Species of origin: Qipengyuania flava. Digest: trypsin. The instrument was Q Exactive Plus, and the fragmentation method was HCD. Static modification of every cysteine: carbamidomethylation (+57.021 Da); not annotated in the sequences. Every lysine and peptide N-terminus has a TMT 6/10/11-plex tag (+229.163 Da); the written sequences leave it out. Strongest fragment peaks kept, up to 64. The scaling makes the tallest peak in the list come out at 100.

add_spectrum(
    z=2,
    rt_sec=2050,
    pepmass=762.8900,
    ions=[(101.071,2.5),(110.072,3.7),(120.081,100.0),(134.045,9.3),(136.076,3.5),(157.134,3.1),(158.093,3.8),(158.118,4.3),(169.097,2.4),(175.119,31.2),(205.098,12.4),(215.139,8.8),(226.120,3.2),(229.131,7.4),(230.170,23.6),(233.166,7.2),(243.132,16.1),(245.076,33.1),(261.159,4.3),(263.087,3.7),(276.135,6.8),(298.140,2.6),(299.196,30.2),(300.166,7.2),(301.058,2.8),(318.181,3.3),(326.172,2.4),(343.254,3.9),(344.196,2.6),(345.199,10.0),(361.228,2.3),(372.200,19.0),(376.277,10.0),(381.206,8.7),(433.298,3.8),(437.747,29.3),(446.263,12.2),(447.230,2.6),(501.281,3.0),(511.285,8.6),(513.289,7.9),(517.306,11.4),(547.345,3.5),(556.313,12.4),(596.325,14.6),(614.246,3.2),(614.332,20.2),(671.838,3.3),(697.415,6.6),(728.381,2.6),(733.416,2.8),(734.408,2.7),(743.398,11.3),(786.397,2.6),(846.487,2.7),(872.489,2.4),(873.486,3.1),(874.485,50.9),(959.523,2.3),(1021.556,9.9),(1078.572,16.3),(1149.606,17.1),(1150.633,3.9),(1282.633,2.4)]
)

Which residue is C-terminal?
Aspartate, symbol D.

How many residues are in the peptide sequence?
It contains 12 residues.

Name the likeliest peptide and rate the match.
DPATFLFGAIED
Confidence: near certain, 99%

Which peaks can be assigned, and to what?
imm F 120.081 | y1 134.045 | internal PA 169.097 | internal FG 205.098 | internal IE-CO 215.139 | intact tag 230.170 | internal FL-CO 233.166 | internal IE 243.132 | y2-H2O 245.076 | internal FL 261.159 | y2 263.087 | internal FGA 276.135 | internal LFG 318.181 | b1 345.199 | b3 513.289 | b4-H2O 596.325 | b4 614.332 | b5-H2O 743.398 | a6 846.487 | b6 874.485 | b7 1021.556 | b8 1078.572 | b9 1149.606